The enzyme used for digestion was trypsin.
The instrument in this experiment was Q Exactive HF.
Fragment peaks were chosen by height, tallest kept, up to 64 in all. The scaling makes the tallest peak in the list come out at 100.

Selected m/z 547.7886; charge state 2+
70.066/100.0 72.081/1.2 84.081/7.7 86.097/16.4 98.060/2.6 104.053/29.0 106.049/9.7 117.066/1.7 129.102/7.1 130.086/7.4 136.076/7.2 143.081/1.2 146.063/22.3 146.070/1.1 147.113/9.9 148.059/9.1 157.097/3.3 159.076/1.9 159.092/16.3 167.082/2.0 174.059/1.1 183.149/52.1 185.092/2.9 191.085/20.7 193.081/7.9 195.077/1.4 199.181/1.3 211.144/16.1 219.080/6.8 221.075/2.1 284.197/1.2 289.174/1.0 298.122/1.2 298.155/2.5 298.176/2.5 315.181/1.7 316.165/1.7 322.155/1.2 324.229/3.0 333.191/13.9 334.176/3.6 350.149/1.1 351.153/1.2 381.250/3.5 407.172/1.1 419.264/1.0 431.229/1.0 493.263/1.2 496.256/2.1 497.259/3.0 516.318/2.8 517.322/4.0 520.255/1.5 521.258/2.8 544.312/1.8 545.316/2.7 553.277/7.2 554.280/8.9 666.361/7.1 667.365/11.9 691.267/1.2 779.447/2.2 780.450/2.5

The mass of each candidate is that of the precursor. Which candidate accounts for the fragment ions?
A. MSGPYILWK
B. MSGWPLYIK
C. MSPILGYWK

Candidate C.

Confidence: secure
Fragment ions: 70.07 is immonium P; 84.08 is immonium K-NH3; 86.10 is immonium L/I; 104.05 is immonium M; 129.10 is y1-H2O; 130.09 is y1-NH3; 136.08 is immonium Y; 147.11 is y1; 157.10 is internal SP-CO; 159.09 is immonium W; 167.08 is internal SP-H2O; 183.15 is internal PI-CO; 185.09 is internal SP; 191.09 is a2; 211.14 is internal PI; 219.08 is b2; 284.20 is internal ILG; 298.12 is b3-H2O; 298.18 is internal SPI; 315.18 is y2-H2O; 316.17 is y2-NH3; 322.16 is internal YW-CO; 324.23 is internal PIL; 333.19 is y2; 334.18 is internal LGY; 350.15 is internal YW; 381.25 is internal PILG; 407.17 is internal GYW; 496.26 is y3; 520.26 is internal LGYW; 544.31 is internal PILGY; 553.28 is y4; 666.36 is y5; 779.45 is y6